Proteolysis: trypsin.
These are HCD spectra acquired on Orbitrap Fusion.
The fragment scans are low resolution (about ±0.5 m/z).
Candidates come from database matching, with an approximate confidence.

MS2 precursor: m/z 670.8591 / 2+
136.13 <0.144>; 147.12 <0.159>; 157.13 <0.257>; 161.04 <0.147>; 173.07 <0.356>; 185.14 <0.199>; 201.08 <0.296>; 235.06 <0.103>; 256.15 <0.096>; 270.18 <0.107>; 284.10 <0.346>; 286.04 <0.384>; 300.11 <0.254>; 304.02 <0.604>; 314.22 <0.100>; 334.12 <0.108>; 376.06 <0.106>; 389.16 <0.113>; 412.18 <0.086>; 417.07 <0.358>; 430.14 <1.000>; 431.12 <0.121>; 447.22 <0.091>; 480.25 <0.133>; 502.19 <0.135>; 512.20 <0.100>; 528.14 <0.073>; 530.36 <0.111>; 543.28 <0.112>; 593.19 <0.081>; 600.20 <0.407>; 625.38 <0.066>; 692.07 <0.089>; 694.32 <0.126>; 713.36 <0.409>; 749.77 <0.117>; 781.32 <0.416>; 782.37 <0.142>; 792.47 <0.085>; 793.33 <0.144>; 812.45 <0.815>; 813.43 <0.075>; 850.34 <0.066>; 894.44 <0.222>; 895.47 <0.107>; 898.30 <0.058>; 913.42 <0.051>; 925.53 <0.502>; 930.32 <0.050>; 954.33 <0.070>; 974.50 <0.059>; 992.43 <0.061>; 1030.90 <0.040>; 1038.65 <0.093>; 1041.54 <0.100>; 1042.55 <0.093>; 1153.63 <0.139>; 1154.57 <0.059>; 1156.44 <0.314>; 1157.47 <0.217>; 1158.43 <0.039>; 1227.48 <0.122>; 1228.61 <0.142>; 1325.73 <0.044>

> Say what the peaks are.
147.12 y1, 480.25 y4, 593.19 y5, 694.32 y6, 781.32 y7, 894.44 y8, 1041.54 y9, 1156.44 y10, 1227.48 y11, 185.14 b2, 300.11 b3, 447.22 b4, 334.12 y3-NH3, 512.20 y9-H2O++, 543.28 b5-NH3, 157.13 a2, 782.37 y7 isotope, 895.47 y8 isotope, 1157.47 y10 isotope

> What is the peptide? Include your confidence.
IADFLSTLEGFK, almost certain, 99%

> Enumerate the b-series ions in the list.
b2, b3 and b4.

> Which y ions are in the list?
y1, y4, y5, y6, y7, y8, y9, y10 and y11.